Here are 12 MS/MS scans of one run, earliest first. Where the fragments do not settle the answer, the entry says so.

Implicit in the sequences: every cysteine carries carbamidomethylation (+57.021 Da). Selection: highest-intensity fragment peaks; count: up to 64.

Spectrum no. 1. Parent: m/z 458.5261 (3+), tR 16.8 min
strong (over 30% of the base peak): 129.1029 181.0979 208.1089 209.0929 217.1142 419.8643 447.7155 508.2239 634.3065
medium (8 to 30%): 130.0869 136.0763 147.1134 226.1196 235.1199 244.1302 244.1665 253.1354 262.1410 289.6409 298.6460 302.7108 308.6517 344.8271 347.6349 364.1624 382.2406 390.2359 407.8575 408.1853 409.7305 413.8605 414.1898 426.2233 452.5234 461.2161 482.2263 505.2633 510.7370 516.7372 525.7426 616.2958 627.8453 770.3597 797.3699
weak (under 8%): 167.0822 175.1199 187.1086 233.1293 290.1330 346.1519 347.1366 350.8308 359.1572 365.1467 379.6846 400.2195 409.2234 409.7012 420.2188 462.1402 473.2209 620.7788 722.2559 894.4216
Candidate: QPSS[+79.9663]PYEDKDK (strong, 95%)
Precursor error: +1.2 ppm | Intensity explained: 47% | Source protein: Serine/arginine repetitive matrix protein 2 (SRRM2, Q9UQ35) | Position in protein: 330-340 | Measured neutral mass: 1372.556 Da | Residues the ladder does not order: Q1-P2, S3-S4
Fragment annotation:
129.1029,y(1)-H2O
130.0869,y(1)-NH3
136.0763,immonium Y
147.1134,y(1)
187.1086,y(3)-NH3++
208.1089,b(2)-H2O
209.0929,b(2)-NH3
226.1196,b(2)
244.1302,y(2)-H2O
253.1354,y(4)++
262.1410,y(2)
308.6517,y(5)-H2O++
359.1572,internal-DKD
390.2359,y(3)
447.7155,y(7)++
452.5234,precursor-H2O+++
462.1402,b(4)-H2O
482.2263,y(8)-H3PO4++
505.2633,y(4)
525.7426,y(9)-H3PO4++
616.2958,y(5)-H2O
634.3065,y(5)
722.2559,b(6)-H2O
797.3699,y(6)
894.4216,y(7)

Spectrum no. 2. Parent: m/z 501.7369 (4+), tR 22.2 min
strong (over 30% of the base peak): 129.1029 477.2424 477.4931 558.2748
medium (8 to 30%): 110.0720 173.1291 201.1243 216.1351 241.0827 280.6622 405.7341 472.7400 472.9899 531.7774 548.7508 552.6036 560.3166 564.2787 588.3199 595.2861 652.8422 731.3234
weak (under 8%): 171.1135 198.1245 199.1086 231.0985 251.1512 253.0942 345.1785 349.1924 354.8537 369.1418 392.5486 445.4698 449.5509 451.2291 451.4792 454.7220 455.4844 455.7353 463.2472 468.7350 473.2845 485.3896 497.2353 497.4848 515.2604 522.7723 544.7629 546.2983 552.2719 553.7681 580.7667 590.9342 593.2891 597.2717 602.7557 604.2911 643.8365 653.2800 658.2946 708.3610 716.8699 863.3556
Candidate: SKEEQELHDIHSTRS[+79.9663]K (moderate, 75%); or SKEEQELHDIHST[+79.9663]RSK (very weak, 15%); or SKEEQELHDIHS[+79.9663]TRSK (very weak, 5%)
Source protein: Neuronal membrane glycoprotein M6-a (GPM6A, P51674) | Position in protein: 256-271 | Measured neutral mass: 2002.918 Da
Fragment annotation under the best match:
110.0720,immonium H
129.1029,y(1)-H2O
198.1245,b(2)-H2O
199.1086,b(2)-NH3
216.1351,b(2)
251.1512,internal-LH
253.0942,internal-HD
280.6622,y(5)-H3PO4++
345.1785,b(3)
349.1924,y(6)-H3PO4++
405.7341,y(7)-H3PO4++
449.5509,b(11)+++
454.7220,y(7)++
463.2472,y(8)-H3PO4++
473.2845,y(4)-H3PO4
477.2424,precursor-H3PO4++++
477.4931,precursor-H3PO4++++ isotope
497.2353,precursor-H2O++++
497.4848,precursor-NH3++++
531.7774,y(9)-H3PO4++
548.7508,b(9)++
560.3166,y(5)-H3PO4
564.2787,b(14)+++
580.7667,y(9)++
588.3199,y(10)-H3PO4++
652.8422,y(11)-H3PO4++
658.2946,y(5)
716.8699,y(12)-H3PO4++
731.3234,b(6)

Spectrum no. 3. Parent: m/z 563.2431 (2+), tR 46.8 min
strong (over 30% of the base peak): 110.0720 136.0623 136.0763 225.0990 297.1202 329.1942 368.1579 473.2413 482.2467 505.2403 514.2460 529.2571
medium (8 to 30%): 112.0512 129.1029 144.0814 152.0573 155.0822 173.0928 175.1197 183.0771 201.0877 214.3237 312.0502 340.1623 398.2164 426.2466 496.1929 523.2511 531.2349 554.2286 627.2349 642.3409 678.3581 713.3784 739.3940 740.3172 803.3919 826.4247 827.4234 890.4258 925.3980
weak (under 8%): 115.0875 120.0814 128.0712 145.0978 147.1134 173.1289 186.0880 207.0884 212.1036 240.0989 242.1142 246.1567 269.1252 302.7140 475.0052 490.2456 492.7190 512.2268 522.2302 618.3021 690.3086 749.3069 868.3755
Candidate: EAGGALMS[+79.9663]PGR (very strong, 99%)
Precursor error: +2.7 ppm | Intensity explained: 33% | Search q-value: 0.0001 | Source protein: C2 calcium-dependent domain-containing protein 4C (C2CD4C, Q8TF44) | Position in protein: 199-209 | Measured neutral mass: 1124.472 Da | Residues the ladder does not order: E1-A2, G4-A5, P9-G10
Fragment annotation:
155.0822,internal-PG
173.0928,a(2)
175.1197,y(1)
183.0771,b(2)-H2O
186.0880,internal-AGG
201.0877,b(2)
240.0989,b(3)-H2O
297.1202,b(4)-H2O
329.1942,y(3)
368.1579,b(5)-H2O
398.2164,y(4)-H3PO4
496.1929,y(4)
529.2571,y(5)-H3PO4
627.2349,y(5)
642.3409,y(6)-H3PO4
713.3784,y(7)-H3PO4
740.3172,y(6)
827.4234,y(9)-H3PO4
868.3755,y(8)
925.3980,y(9)

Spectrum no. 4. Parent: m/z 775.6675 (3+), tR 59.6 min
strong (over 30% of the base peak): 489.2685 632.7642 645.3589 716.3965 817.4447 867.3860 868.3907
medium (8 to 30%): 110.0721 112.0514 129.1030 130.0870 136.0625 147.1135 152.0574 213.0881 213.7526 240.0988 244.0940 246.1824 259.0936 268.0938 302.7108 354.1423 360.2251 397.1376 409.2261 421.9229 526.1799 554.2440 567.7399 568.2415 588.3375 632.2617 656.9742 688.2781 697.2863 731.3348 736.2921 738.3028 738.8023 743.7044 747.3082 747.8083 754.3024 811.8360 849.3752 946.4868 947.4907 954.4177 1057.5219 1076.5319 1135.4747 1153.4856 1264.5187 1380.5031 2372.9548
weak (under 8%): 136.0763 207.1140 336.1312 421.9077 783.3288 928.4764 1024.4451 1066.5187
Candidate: SEHPESSLSS[+79.9663]EEETAGVENVK (strong, 95%)
Precursor error: +4.9 ppm | Intensity explained: 57% | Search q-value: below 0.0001 | Source protein: Receptor-type tyrosine-protein phosphatase N2 (PTPRN2, Q92932) | Position in protein: 428-448 | Measured neutral mass: 2323.981 Da | Residues the ladder does not order: S1-H3, P4-S7, S10-E12
Fragment annotation:
110.0721,immonium H
129.1030,y(1)-H2O
130.0870,y(1)-NH3
147.1135,y(1)
244.0940,internal-EN
246.1824,y(2)
259.0936,internal-EE
336.1312,b(3)-H2O
354.1423,b(3)
360.2251,y(3)
409.2261,y(8)++
489.2685,y(4)
588.3375,y(5)
645.3589,y(6)
716.3965,y(7)
736.2921,b(7)-H2O
754.3024,b(7)
817.4447,y(8)
849.3752,b(8)-H2O
867.3860,b(8)
868.3907,b(8) isotope
928.4764,y(9)-H2O
946.4868,y(9)
947.4907,y(9) isotope
954.4177,b(9)
1057.5219,y(10)-H2O

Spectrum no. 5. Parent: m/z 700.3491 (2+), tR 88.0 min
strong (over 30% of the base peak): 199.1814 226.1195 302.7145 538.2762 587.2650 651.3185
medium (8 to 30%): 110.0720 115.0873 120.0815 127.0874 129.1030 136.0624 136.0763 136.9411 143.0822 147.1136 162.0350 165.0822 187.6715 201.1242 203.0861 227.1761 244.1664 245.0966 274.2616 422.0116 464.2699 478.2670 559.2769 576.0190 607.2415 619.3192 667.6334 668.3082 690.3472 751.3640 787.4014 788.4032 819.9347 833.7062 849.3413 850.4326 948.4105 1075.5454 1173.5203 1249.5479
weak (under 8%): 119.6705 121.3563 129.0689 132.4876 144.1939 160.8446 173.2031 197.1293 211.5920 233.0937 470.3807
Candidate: LLPQVDTT[+79.9663]GTFK (very weak, 35%); or LLPQVDT[+79.9663]TGTFK (very weak, 30%); or LLPQVDTTGT[+79.9663]FK (very weak, 25%)
Source protein: Long-chain fatty acid transport protein 1 (SLC27A1, Q6PCB7) | Position in protein: 587-598 | Measured neutral mass: 1398.684 Da
Fragment annotation under the best match:
120.0815,immonium F
129.1030,y(1)-H2O
147.1136,y(1)
199.1814,a(2)
226.1195,internal-PQ
227.1761,b(2)
538.2762,y(10)-H3PO4++
587.2650,y(10)++
751.3640,y(7)-H3PO4
849.3413,y(7)
850.4326,y(8)-H3PO4
948.4105,y(8)
1075.5454,y(10)-H3PO4
1173.5203,y(10)

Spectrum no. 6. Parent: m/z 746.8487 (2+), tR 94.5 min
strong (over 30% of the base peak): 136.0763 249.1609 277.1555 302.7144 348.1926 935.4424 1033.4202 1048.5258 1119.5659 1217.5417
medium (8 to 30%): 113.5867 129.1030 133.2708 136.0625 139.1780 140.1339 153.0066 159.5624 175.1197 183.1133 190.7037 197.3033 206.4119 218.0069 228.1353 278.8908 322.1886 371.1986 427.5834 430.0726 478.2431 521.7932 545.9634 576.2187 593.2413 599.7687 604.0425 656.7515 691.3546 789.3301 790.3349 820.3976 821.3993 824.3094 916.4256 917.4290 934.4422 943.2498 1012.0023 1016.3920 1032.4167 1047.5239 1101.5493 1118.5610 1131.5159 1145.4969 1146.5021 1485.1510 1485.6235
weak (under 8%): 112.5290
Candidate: IYALNENVSS[+79.9663]FR (weak, 60%); or IYALNENVS[+79.9663]SFR (weak, 40%)
Source protein: UV radiation resistance-associated gene protein (UVRAG, Q9P2Y5) | Position in protein: 680-691 | Measured neutral mass: 1491.683 Da
Fragment annotation under the best match:
136.0763,immonium Y
175.1197,y(1)
228.1353,internal-LN
249.1609,a(2)
277.1555,b(2)
322.1886,y(2)
348.1926,b(3)
478.2431,y(4)-H3PO4
576.2187,y(4)
599.7687,y(10)-H2O++
691.3546,y(6)-H3PO4
789.3301,y(6)
820.3976,y(7)-H3PO4
821.3993,y(7)-H3PO4 isotope
934.4422,y(8)-H3PO4
1032.4167,y(8)
1033.4202,y(8) isotope
1047.5239,y(9)-H3PO4
1118.5610,y(10)-H3PO4
1145.4969,y(9)

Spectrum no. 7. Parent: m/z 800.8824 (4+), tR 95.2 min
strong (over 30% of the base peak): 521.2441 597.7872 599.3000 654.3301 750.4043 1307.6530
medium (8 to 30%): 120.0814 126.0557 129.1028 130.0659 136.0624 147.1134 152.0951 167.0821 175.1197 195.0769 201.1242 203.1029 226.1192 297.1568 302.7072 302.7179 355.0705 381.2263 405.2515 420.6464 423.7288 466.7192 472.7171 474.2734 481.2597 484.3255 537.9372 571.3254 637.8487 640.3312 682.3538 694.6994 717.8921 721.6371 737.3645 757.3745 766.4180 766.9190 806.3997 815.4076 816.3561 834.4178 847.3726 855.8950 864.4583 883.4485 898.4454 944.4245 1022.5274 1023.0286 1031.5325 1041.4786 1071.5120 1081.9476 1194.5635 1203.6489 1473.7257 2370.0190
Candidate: VKEVHDELEDLPS[+79.9663]PPPPLSPPPTTS[+79.9663]PHK (moderate, 75%); or VKEVHDELEDLPS[+79.9663]PPPPLSPPPTT[+79.9663]SPHK (very weak, 5%); or VKEVHDELEDLPS[+79.9663]PPPPLSPPPT[+79.9663]TSPHK (very weak, 5%)
Source protein: Gephyrin (GPHN, Q9NQX3) | Position in protein: 176-203 | Measured neutral mass: 3199.500 Da
Fragment annotation under the best match:
129.1028,y(1)-H2O
147.1134,y(1)
201.1242,internal-LS
203.1029,internal-TT
381.2263,y(3)
405.2515,internal-PPPL
423.7288,y(8)-H3PO4++
472.7171,y(8)++
521.2441,y(9)++
597.7872,b(10)++
654.3301,b(11)++
717.8921,y(14)-H3PO4++
737.3645,b(13)-H3PO4++
766.4180,y(15)-H3PO4++
766.9190,y(15)-H3PO4++ isotope
806.3997,y(15)-H2O++
815.4076,y(15)++
834.4178,b(15)-H3PO4++
847.3726,y(7)
898.4454,y(17)-H3PO4++
944.4245,y(8)
1031.5325,b(19)-H3PO4++
1041.4786,y(9)
1071.5120,b(19)-H2O++
1194.5635,b(10)
1307.6530,b(11)
1473.7257,b(13)-H3PO4

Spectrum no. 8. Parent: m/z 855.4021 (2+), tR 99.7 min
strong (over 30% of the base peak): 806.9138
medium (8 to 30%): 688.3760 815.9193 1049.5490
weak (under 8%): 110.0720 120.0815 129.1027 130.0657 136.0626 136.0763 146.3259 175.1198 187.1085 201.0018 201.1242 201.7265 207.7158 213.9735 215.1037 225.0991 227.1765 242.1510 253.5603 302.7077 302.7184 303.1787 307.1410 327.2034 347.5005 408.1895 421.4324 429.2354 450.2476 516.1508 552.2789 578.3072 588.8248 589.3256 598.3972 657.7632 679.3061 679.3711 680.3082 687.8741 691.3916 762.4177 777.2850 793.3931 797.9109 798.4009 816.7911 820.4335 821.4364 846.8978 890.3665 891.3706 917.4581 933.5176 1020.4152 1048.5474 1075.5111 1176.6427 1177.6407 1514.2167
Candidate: [-17.0265]-QGS[+79.9663]PTKDIEIQFQR (very strong, 98%)
Precursor error: +4.4 ppm | Intensity explained: 16% | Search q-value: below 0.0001 | Source protein: Rho guanine nucleotide exchange factor TIAM2 (TIAM2, Q8IVF5) | Position in protein: 1581-1594 | Measured neutral mass: 1708.790 Da | Residues the ladder does not order: Q1-S3, P4-T5
Fragment annotation:
120.0815,immonium F
175.1198,y(1)
303.1787,y(2)
450.2476,y(3)
516.1508,b(5)-H2O
578.3072,y(4)
588.8248,y(9)++
679.3061,b(7)-H3PO4
687.8741,y(11)++
691.3916,y(5)
777.2850,b(7)
820.4335,y(6)
890.3665,b(8)
891.3706,b(8) isotope
933.5176,y(7)
1048.5474,y(8)
1176.6427,y(9)

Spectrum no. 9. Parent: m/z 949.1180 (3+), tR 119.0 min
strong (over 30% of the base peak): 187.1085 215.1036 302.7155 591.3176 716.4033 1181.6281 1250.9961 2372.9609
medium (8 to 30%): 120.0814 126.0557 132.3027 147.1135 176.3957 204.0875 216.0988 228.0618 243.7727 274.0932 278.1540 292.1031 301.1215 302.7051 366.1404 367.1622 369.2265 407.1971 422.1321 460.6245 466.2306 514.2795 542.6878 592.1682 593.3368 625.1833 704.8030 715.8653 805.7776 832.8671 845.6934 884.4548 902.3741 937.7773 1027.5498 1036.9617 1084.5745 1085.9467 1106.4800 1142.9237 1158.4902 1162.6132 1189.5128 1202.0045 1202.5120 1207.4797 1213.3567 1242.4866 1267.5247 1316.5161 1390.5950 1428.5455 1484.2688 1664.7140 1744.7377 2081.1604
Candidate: VPT[+79.9663]PSSVASAETNSQQPGPDVPVLEMK (very weak, 35%); or VPTPS[+79.9663]SVASAETNSQQPGPDVPVLEMK (very weak, 20%); or VPTPSS[+79.9663]VASAETNSQQPGPDVPVLEMK (very weak, 20%); or VPTPSSVAS[+79.9663]AETNSQQPGPDVPVLEMK (very weak, 10%)
Source protein: CREB-binding protein (CREBBP, Q92793) | Position in protein: 972-998 | Measured neutral mass: 2844.332 Da
Fragment annotation under the best match:
147.1135,y(1)
278.1540,y(2)
367.1622,internal-PGPD
407.1971,y(3)
466.2306,internal-PGPDV
514.2795,y(9)++
591.3176,y(11)++
716.4033,y(6)
1027.5498,y(9)
1084.5745,y(10)
1106.4800,b(11)
1181.6281,y(11)
1189.5128,b(12)-H2O
1390.5950,b(14)-H2O
1664.7140,b(16)
1744.7377,b(17)-NH3

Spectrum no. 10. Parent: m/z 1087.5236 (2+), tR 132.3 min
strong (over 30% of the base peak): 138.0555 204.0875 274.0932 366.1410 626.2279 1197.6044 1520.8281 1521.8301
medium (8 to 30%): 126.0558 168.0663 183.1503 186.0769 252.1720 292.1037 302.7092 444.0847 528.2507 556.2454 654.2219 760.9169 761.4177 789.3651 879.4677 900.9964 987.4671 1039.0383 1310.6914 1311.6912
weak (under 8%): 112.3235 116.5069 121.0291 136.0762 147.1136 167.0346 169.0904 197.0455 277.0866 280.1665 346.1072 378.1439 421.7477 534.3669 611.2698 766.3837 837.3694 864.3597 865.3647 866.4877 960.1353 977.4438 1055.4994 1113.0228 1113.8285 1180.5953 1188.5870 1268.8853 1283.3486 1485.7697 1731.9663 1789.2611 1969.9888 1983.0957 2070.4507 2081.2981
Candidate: M[+15.9949]ES[+79.9663]PIPILPLPTPDAETEK (strong, 90%)
Precursor error: +2.8 ppm | Intensity explained: 37% | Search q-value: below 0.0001 | Source protein: Septin-5 (SEPTIN5, Q99719) | Position in protein: 325-343 | Measured neutral mass: 2173.033 Da | Residues the ladder does not order: M1-E2, P4-I5, P6-I7, P9-L10, P11-T12, P13-E18
Fragment annotation:
147.1136,y(1)
277.0866,b(2)
346.1072,b(3)-H3PO4
378.1439,internal-S[+79.9663]PI
444.0847,b(3)
534.3669,internal-PIPIL
556.2454,b(5)-H3PO4
611.2698,internal-PTPDAE
626.2279,a(5)
654.2219,b(5)
760.9169,y(14)++
761.4177,y(14)++ isotope
766.3837,b(7)-H3PO4
789.3651,y(7)
864.3597,b(7)
879.4677,b(8)-H3PO4
977.4438,b(8)
987.4671,y(9)
1197.6044,y(11)
1310.6914,y(12)
1311.6912,y(12) isotope
1520.8281,y(14)

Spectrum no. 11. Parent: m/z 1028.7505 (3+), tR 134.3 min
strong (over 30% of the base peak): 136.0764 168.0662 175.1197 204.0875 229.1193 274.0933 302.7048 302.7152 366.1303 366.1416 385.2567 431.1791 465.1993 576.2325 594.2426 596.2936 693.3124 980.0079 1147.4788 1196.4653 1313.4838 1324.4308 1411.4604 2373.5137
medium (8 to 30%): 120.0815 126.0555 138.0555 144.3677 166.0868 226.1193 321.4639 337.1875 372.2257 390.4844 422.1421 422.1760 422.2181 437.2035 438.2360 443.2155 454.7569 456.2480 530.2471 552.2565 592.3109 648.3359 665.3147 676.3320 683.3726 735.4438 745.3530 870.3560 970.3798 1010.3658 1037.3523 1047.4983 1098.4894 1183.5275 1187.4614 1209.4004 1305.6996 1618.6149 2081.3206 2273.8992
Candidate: YSDVEVPASVTGYSFASDGDS[+79.9663]GTCS[+79.9663]PLR (strong, 95%)
Precursor error: +4.9 ppm | Intensity explained: 53% | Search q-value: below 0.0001 | Source protein: Alpha-adducin (ADD1, P35611) | Position in protein: 407-434 | Measured neutral mass: 3083.230 Da | Residues the ladder does not order: Y1-D3, P7-V10, T11-A16, G19-D20, G22-C24, P26-L27
Fragment annotation:
120.0815,immonium F
136.0764,immonium Y
175.1197,y(1)
229.1193,internal-VE
366.1303,b(3)
385.2567,y(3)
431.1791,internal-SDVE
437.2035,a(4)
443.2155,internal-DVEV
456.2480,internal-PASVT
465.1993,b(4)
552.2565,y(4)
576.2325,b(5)-H2O
594.2426,b(5)
665.3147,a(6)
693.3124,b(6)
870.3560,y(7)
970.3798,y(18)-H3PO4++
1010.3658,y(18)-H2O++
1037.3523,y(8)
1047.4983,b(10)
1147.4788,y(22)-H3PO4++
1187.4614,y(22)-H2O++
1196.4653,y(22)++
1209.4004,y(10)
1313.4838,y(12)-H3PO4
1324.4308,y(11)
1411.4604,y(12)
1618.6149,y(15)-H3PO4

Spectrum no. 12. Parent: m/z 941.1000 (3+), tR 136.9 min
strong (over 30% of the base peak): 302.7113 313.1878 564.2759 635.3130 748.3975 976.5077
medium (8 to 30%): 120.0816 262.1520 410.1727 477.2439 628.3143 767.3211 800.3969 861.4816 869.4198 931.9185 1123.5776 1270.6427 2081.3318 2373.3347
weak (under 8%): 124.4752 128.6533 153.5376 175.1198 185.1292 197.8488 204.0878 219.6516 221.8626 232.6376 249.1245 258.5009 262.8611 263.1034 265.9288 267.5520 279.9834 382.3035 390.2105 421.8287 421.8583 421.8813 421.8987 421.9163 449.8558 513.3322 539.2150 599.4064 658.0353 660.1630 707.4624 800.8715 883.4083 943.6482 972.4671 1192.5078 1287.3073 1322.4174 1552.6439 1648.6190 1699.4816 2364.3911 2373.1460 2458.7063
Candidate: IAQPSMTAS[+79.9663]PQTEEFFDLIASSQSR (strong, 95%)
Precursor error: +3.7 ppm | Intensity explained: 65% | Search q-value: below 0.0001 | Source protein: G-protein-signaling modulator 1 (GPSM1, Q86YR5) | Position in protein: 537-561 | Measured neutral mass: 2820.278 Da | Residues the ladder does not order: I1-A2, P4-M6, T7-A8, S9-Q11, T12-E14
Fragment annotation:
120.0816,immonium F
175.1198,y(1)
185.1292,b(2)
262.1520,y(2)
263.1034,internal-FD
313.1878,b(3)
390.2105,y(3)
410.1727,internal-FFD
477.2439,y(4)
539.2150,internal-EFFD
564.2759,y(5)
628.3143,b(6)
635.3130,y(6)
748.3975,y(7)
800.3969,b(8)
861.4816,y(8)
869.4198,b(9)-H3PO4
976.5077,y(9)
1123.5776,y(10)
1192.5078,b(11)
1270.6427,y(11)

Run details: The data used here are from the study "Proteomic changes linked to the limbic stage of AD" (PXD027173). The sample was obtained from Homo sapiens. Recorded for this sample: material: brain tissue, perirhinal cortex; clinical group: Alzheimer's disease (Braak stage III-IV); extract: Fe(III)-IMAC phosphopeptide enrichment. Peptides were produced with trypsin as the protease. Note that the data were acquired on Q Exactive HF with HCD fragmentation.